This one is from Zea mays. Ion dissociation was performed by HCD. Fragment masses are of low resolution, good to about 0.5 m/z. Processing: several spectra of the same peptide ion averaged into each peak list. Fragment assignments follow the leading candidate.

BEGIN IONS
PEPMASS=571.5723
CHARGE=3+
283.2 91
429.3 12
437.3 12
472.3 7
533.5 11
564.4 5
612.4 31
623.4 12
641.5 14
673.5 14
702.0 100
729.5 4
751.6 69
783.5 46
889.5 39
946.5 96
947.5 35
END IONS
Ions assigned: 612.4 [y4] | 889.5 [y7 +GGY] | 946.5 [y8 +G] | 673.5 [y11^2 +M[+15.9949]DH] | 702.0 [y12^2 +G] | 783.5 [y13^2 +Y] | 533.5 [y9-H2O^2] | 283.2 [a2] | 947.5 [y8 iso1]
Best candidate: FYGM[+15.9949]DHGGGYHNWR
ID confidence: 90%
Theoretical neutral mass: 1711.6950 Da; Share of listed intensity explained: 77%; Cleavages seen: 6 of 13; Residues the ladder does not order: M4-H6, G8-Y10, H11-R14